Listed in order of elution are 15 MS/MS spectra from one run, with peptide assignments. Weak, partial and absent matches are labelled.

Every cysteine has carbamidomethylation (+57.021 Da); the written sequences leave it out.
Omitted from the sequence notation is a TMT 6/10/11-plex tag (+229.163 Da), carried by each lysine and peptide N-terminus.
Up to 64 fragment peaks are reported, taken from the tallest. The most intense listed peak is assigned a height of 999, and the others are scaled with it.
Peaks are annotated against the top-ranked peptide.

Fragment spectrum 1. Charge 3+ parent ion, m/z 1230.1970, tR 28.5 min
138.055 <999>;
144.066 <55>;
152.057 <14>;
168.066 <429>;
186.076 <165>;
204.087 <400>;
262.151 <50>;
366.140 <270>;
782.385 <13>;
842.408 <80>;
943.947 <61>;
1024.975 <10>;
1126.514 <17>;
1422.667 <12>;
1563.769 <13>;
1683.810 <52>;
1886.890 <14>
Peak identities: -
Candidate sequences: unassigned

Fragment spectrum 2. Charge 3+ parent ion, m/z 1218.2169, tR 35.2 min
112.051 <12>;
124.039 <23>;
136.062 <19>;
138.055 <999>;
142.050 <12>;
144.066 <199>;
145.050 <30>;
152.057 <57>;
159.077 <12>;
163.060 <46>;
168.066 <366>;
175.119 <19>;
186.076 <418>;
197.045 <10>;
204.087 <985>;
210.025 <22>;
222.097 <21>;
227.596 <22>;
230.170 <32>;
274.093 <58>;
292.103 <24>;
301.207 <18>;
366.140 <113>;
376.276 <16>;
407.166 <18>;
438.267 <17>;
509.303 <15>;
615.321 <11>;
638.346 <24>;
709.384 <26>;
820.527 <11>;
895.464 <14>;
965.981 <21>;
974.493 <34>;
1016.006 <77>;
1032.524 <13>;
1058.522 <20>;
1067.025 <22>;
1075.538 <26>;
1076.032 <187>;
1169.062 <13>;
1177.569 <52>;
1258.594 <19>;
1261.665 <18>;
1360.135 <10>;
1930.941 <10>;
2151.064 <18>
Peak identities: 138.055 HexNAc fragment, 204.087 HexNAc, 186.076 HexNAc-H2O, 168.066 HexNAc-2H2O, 144.066 HexNAc fragment, 1076.032 Y1++, 366.140 HexHexNAc, 1177.569 Y2++, 974.493 Y0++, 230.170 intact tag, 709.384 b5, 638.346 b4, 175.119 y1, 1258.594 Y3++, 2151.064 Y1, 301.207 b1, 438.267 b2, 509.303 b3, 895.464 b6, 1032.524 b7
Candidate sequences:
1. AHAEAWHLYNSTYR with an N-glycan of about 1705 Da, composition not settled 0.90

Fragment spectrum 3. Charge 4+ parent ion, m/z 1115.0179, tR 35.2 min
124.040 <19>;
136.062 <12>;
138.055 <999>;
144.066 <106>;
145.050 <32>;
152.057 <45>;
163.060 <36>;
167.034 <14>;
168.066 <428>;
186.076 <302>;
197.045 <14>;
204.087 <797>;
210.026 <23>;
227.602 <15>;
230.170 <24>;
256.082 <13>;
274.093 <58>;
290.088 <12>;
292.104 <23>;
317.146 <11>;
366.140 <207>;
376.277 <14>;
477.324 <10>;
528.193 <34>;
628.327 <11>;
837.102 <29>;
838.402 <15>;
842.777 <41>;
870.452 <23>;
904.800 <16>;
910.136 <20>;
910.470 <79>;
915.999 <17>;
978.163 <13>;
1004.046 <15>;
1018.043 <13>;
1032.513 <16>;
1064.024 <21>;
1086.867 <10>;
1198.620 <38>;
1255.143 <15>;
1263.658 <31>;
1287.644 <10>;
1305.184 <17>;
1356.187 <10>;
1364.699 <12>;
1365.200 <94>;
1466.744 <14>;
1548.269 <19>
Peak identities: 138.055 HexNAc fragment, 204.087 HexNAc, 168.066 HexNAc-2H2O, 186.076 HexNAc-H2O, 366.140 HexHexNAc, 144.066 HexNAc fragment, 1365.200 Y1++, 910.470 Y1+++, 842.777 Y0+++, 528.193 Hex2HexNAc, 1263.658 Y0++, 230.170 intact tag, 838.402 b10++, 1466.744 Y2++, 376.277 y1, 978.163 Y2+++, 1364.699 y9, 477.324 y2
Candidate sequences:
1. KDTCAQECSHFNLTK with an N-glycan of about 1931 Da, composition not settled 0.90

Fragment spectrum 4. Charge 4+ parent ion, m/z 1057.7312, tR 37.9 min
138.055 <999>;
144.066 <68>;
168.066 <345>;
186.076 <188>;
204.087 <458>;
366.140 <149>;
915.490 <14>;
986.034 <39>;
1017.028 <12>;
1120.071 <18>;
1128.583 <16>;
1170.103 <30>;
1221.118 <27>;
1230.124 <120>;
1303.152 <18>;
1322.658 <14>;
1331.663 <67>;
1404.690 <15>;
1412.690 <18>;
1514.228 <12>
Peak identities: -
Candidate sequences: unknown

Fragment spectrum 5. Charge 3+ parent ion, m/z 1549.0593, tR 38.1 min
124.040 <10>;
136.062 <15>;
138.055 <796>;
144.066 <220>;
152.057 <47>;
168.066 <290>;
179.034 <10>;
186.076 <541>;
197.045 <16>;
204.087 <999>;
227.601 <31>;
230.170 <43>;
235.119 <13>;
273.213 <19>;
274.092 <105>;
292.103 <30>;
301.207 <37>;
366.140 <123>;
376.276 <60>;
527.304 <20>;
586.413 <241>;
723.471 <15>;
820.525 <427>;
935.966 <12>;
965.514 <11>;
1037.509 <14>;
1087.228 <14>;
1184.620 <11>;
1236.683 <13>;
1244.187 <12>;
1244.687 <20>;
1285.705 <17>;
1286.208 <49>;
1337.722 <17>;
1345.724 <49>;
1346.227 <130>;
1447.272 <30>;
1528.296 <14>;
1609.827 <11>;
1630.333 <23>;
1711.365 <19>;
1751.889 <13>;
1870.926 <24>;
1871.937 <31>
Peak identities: 204.087 HexNAc, 138.055 HexNAc fragment, 186.076 HexNAc-H2O, 820.525 y5, 168.066 HexNAc-2H2O, 586.413 y3, 144.066 HexNAc fragment, 1346.227 Y1++ 13C, 366.140 HexHexNAc, 274.092 NeuAc-H2O, 376.276 y1, 1345.724 Y1++, 230.170 intact tag, 301.207 b1, 292.103 NeuAc, 1447.272 Y2++, 1244.687 Y0++ 13C, 527.304 b3, 273.213 a1, 723.471 y4, 1528.296 Y3++, 235.119 int(PH), 1244.187 Y0++
Candidate sequences:
1. APEPVEIREN[+2157.7830]STDPHPIK 0.90
Elemental formula: C187[13C]8H316N34[15N]2O92 | Error: +4.2 ppm | Order not shown by the fragments: P2-E3, P4-D13, P16-I17

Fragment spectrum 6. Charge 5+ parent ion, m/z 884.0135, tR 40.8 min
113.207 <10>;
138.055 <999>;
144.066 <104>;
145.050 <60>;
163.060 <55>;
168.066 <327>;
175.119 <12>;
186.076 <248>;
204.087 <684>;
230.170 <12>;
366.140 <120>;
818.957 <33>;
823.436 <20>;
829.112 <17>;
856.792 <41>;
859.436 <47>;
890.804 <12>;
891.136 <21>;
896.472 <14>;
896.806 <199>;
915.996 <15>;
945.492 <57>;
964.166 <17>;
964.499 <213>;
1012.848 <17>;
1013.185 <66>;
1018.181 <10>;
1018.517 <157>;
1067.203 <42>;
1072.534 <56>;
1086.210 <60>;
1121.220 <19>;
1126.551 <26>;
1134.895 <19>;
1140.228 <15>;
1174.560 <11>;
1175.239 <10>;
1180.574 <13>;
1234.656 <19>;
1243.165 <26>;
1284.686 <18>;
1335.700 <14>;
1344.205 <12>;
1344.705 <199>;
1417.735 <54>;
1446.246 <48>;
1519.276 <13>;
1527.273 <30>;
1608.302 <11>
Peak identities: 138.055 HexNAc fragment, 204.087 HexNAc, 168.066 HexNAc-2H2O, 186.076 HexNAc-H2O, 964.499 b13-NH3++, 1344.705 Y1++, 896.806 Y1+++, 1018.517 Y3+++, 366.140 HexHexNAc, 144.066 HexNAc fragment, 1013.185 Y2+Fuc+++, 945.492 Y1+Fuc+++, 1072.534 Y4+++, 1417.735 Y1+Fuc++, 1446.246 Y2++, 859.436 b6, 1527.273 Y3++, 1126.551 Y5+++, 1243.165 Y0++, 829.112 Y0+++, 915.996 b12++, 1519.276 Y2+Fuc++, 230.170 intact tag, 175.119 y1, 1174.560 b8, 1608.302 Y4++
Candidate sequences:
1. EGLQSDWEVSKIN[+1930.6923]GTHAR 0.90
Elemental formula: C176[13C]8H297N33[15N]2O88 | Error: +5.9 ppm | Order not shown by the fragments: E1-D6, W7-E8, V9-I12, N13-A17

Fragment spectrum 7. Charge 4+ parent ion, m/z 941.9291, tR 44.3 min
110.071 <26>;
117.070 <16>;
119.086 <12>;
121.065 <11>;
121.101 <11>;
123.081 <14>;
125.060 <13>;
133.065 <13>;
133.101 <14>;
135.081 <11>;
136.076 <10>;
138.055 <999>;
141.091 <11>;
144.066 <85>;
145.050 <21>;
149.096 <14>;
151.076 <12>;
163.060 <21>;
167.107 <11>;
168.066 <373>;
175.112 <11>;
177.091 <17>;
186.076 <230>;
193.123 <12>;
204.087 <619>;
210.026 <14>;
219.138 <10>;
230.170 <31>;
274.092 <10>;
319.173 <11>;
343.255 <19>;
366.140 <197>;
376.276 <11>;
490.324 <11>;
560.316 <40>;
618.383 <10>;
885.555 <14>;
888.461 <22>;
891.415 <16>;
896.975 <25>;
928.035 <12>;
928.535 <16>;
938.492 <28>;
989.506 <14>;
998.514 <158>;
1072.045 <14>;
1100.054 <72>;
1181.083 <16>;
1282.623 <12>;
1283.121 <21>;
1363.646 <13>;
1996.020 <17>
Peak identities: 138.055 HexNAc fragment, 204.087 HexNAc, 168.066 HexNAc-2H2O, 186.076 HexNAc-H2O, 366.140 HexHexNAc, 998.514 Y1++, 144.066 HexNAc fragment, 1100.054 Y2++, 560.316 y6, 230.170 intact tag, 896.975 Y0++, 343.255 b1, 1996.020 Y1, 891.415 y9, 1181.083 Y3++, 490.324 b2, 319.173 y3, 618.383 b3
Candidate sequences:
1. IFQANVSEDAAVGSR with an N-glycan of about 1972 Da, composition not settled 0.90

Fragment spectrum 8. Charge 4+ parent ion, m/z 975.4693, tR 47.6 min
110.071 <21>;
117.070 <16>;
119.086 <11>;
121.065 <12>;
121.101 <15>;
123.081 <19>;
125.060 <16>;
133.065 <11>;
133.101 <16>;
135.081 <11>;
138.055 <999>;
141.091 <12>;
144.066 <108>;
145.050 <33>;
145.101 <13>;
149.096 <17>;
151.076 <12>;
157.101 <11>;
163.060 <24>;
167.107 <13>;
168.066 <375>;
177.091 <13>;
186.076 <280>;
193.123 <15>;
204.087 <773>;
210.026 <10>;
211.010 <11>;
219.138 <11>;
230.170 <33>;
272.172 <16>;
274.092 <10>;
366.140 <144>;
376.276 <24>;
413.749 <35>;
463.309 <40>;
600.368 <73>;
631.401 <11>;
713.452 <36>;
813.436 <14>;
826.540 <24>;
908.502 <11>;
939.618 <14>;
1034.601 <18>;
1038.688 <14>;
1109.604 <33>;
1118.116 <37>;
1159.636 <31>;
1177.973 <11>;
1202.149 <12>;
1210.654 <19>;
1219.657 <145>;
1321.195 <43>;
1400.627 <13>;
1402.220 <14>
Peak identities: 138.055 HexNAc fragment, 204.087 HexNAc, 168.066 HexNAc-2H2O, 186.076 HexNAc-H2O, 1219.657 Y1++, 366.140 HexHexNAc, 144.066 HexNAc fragment, 600.368 y3, 1321.195 Y2++, 463.309 y2, 1118.116 Y0++, 713.452 y4, 230.170 intact tag, 376.276 y1, 826.540 y5, 110.071 imm(H), 813.436 Y1+++, 939.618 y6, 1038.688 y7, 1402.220 Y3++
Candidate sequences:
1. FTCN[+1663.6082]QTTDVIIIHSK 0.90
Elemental formula: C157[13C]8H270N28[15N]2O74S | Error: +6.8 ppm | Order not shown by the fragments: F1-D8

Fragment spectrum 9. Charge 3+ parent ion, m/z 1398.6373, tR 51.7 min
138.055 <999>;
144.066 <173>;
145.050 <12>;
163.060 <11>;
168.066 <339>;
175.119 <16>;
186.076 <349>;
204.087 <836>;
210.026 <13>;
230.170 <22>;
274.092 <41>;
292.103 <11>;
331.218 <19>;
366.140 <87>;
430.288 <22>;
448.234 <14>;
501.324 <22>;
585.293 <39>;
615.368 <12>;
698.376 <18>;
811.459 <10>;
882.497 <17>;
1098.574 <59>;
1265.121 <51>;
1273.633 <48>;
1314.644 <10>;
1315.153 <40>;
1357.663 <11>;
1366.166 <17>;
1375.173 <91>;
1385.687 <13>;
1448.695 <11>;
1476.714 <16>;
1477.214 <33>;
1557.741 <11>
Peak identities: 138.055 HexNAc fragment, 204.087 HexNAc, 186.076 HexNAc-H2O, 168.066 HexNAc-2H2O, 144.066 HexNAc fragment, 1375.173 Y1++, 366.140 HexHexNAc, 1098.574 y9, 1273.633 Y0++, 585.293 y4, 1477.214 Y2++ 13C, 230.170 intact tag, 430.288 b2, 501.324 b3, 331.218 b1, 698.376 y5, 882.497 y7, 175.119 y1, 1476.714 Y2++, 448.234 y3, 1385.687 y12, 615.368 b4, 1448.695 b12, 1557.741 Y3++, 1314.644 y11, 811.459 y6
Candidate sequences:
1. TVANLSGCEATDSEALIHCLR, glycosylated (about 1648 Da of glycan, composition uncertain) 0.90

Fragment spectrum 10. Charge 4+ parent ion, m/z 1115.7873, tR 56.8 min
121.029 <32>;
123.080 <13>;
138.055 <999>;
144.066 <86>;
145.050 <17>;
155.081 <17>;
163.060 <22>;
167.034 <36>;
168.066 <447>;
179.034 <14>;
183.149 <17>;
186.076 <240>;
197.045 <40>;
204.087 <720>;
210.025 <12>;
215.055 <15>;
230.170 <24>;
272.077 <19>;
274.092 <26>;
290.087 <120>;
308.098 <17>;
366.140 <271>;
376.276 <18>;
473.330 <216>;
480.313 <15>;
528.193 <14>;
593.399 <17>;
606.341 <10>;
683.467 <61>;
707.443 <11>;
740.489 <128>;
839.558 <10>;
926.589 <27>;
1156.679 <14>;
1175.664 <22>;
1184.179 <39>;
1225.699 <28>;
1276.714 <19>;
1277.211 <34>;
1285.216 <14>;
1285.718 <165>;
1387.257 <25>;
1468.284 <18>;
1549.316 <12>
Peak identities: 138.055 HexNAc fragment, 204.087 HexNAc, 168.066 HexNAc-2H2O, 366.140 HexHexNAc, 186.076 HexNAc-H2O, 473.330 y2, 1285.718 Y1++, 740.489 y5, 144.066 HexNAc fragment, 683.467 y4, 1184.179 Y0++, 926.589 y7, 1387.257 Y2++, 230.170 intact tag, 376.276 y1, 1468.284 Y3++, 593.399 b3, 155.081 int(GP), 480.313 b2, 1156.679 y9, 528.193 Hex2HexNAc, 1549.316 Y4++, 707.443 b4, 606.341 b8++, 839.558 y6
Candidate sequences:
1. LHINYNNLTESVGPLPK plus an N-glycan near 2093 Da; its composition is open 0.90

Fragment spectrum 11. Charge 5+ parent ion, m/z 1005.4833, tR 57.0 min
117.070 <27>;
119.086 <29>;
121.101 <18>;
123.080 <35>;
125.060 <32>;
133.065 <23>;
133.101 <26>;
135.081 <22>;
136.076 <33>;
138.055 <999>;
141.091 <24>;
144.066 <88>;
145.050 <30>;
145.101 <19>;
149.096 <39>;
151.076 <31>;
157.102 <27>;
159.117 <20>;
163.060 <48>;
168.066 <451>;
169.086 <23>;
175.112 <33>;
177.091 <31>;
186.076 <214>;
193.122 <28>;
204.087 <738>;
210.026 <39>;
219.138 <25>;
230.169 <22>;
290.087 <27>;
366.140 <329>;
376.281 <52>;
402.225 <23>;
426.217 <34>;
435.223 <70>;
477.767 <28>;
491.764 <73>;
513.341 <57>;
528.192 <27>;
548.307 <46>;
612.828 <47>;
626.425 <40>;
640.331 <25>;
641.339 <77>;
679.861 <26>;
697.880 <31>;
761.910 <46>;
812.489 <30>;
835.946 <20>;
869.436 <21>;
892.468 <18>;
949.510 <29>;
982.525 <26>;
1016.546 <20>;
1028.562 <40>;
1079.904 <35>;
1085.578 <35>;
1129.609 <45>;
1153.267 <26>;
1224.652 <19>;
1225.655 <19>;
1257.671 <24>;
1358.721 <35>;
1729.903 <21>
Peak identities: 138.055 HexNAc fragment, 204.087 HexNAc, 168.066 HexNAc-2H2O, 366.140 HexHexNAc, 186.076 HexNAc-H2O, 144.066 HexNAc fragment, 641.339 b10++, 491.764 b7++, 435.223 b6++, 513.341 y2, 376.281 y1, 612.828 b9++, 761.910 b12++, 548.307 b8++, 1129.609 y8, 1028.562 y7, 626.425 y3, 1358.721 y10, 1085.578 Y0+++, 426.217 b6-H2O++, 697.880 b11++, 812.489 y5, 528.192 Hex2HexNAc, 1153.267 Y1+++, 679.861 y10++, 982.525 b7, 640.331 b4, 1257.671 y9, 402.225 b2, 869.436 b6, 1225.655 b9 13C, 1224.652 b9, 892.468 b14++
Candidate sequences:
1. GDTHTQILEGLQFNLTQTSEADIHK carrying about 1769 Da of N-glycan of unsettled composition 0.90

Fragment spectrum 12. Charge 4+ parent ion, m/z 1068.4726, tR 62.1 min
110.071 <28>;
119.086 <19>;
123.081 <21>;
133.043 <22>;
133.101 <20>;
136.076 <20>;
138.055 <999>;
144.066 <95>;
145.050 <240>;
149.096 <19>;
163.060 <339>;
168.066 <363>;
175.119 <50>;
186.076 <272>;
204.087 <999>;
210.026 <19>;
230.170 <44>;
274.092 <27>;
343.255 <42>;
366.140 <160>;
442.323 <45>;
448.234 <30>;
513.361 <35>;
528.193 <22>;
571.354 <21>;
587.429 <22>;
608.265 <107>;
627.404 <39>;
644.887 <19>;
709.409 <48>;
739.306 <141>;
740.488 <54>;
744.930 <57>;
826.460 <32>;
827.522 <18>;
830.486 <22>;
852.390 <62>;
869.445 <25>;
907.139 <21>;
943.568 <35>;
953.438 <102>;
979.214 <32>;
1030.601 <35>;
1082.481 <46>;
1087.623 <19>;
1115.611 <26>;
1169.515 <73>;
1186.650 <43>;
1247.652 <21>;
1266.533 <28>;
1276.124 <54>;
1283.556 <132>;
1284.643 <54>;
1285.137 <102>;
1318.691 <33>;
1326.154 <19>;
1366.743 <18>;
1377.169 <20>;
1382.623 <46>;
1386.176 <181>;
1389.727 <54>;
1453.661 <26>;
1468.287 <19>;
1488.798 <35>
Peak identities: 204.087 HexNAc, 138.055 HexNAc fragment, 168.066 HexNAc-2H2O, 186.076 HexNAc-H2O, 1386.176 Y1++, 366.140 HexHexNAc, 739.306 y5, 1283.556 y10, 608.265 y4, 1285.137 Y0++ 13C, 953.438 y7, 144.066 HexNAc fragment, 1169.515 y9, 852.390 y6, 740.488 b5, 1284.643 Y0++, 175.119 y1, 1382.623 y11, 1082.481 y8, 442.323 b2, 230.170 intact tag, 1186.650 b10, 343.255 b1, 627.404 b4, 513.361 b3, 448.234 y3, 1266.533 y10-NH3, 1115.611 b9, 1453.661 y12, 133.043 imm(C(cam)), 528.193 Hex2HexNAc, 827.522 b6
Candidate sequences:
1. IVAN[+1702.5813]LSGCAAVNSETLMCCLR 0.90
Elemental formula: C166[13C]4H289N32[15N]O84S4 | Error: +6.3 ppm | Order not shown by the fragments: G7-A9, C19-L20

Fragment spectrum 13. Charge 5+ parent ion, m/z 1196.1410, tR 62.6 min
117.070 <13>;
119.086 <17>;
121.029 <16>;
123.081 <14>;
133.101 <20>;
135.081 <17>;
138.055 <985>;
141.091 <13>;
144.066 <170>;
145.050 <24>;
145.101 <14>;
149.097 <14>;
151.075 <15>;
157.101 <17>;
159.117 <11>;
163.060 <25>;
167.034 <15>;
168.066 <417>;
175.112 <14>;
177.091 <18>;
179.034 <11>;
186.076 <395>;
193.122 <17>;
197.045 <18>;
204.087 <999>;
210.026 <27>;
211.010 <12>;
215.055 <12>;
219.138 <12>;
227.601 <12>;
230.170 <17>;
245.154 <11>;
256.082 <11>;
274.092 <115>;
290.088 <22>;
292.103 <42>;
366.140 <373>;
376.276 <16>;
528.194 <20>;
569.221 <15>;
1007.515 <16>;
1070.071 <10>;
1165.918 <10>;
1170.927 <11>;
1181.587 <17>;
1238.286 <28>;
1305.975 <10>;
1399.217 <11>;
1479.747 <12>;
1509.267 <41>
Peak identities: -
Candidate sequences: unassigned

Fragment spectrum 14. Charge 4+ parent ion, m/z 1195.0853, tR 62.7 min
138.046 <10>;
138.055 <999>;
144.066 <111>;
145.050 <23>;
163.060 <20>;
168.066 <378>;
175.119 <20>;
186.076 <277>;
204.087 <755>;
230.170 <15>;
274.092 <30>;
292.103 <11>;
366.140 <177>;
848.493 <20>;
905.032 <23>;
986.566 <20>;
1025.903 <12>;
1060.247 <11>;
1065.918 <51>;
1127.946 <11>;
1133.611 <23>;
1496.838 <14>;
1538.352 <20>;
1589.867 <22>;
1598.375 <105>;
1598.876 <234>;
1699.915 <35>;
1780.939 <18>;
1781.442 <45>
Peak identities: -
Candidate sequences: no reliable match

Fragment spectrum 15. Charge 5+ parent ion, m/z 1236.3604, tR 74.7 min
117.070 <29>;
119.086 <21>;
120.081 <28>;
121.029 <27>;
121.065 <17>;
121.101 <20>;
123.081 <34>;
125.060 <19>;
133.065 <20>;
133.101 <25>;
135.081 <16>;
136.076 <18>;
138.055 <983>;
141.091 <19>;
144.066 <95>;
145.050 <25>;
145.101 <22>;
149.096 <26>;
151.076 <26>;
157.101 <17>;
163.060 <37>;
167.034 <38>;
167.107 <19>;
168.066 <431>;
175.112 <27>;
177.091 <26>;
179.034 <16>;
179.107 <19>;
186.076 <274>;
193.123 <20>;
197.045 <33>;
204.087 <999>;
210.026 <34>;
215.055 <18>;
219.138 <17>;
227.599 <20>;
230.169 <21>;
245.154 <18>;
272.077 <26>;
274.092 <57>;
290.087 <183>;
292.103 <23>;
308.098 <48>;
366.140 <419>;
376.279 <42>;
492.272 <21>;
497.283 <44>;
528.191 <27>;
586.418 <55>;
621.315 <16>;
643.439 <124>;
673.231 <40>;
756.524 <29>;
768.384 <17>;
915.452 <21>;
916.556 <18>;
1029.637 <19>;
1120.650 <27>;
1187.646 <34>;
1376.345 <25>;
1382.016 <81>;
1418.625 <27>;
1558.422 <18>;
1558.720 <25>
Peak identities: -
Candidate sequences: no peptide assigned

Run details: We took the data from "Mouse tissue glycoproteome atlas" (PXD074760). Taxonomy: Mus musculus. Conditions of this sample: strain: C57BL/6N; material: small intestine; extract: glycopeptide enriched (ZIC-HILIC); sex: 5 male and 5 female mice plus pooled reference in one TMT set. Proteins were digested with trypsin. Acquisition details: instrument Orbitrap Exploris 240, fragmentation HCD.